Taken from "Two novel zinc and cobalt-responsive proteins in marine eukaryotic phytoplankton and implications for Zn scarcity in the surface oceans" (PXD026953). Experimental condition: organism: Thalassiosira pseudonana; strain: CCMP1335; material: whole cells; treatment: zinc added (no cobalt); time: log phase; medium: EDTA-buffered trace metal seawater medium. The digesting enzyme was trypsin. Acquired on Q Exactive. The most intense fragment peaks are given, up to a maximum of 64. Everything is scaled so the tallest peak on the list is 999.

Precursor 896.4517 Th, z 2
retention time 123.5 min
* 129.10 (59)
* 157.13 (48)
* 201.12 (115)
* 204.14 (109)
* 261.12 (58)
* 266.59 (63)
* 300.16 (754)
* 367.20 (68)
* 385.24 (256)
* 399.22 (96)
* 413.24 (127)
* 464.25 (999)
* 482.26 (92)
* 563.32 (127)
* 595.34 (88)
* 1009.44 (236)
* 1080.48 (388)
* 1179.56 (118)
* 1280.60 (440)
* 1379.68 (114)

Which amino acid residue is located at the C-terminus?
Lysine (K).

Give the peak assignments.
204.14 (y2), 367.20 (y3), 464.25 (y4), 563.32 (y5), 1009.44 (y9), 1080.48 (y10), 1179.56 (y11), 1280.60 (y12), 1379.68 (y13), 300.16 (b3), 413.24 (b4), 129.10 (y1-H2O), 595.34 (b6-H2O), 157.13 (a2), 385.24 (a4), 201.12 (VT internal), 399.22 (ADIV internal)

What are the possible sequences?
  LADIVTVANC[Carbamidomethyl]GDVPYGK, near certain

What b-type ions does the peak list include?
b3 and b4.

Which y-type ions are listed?
y2, y3, y4, y5, y9, y10, y11, y12 and y13.

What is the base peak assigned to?
The ion y4 gives the peak at m/z 464.25; it corresponds to the last 4 residues (PYGK), charge 1+.

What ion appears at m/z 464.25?
m/z 464.25 is identified as y4, representing the last 4 residues (PYGK), charge 1+.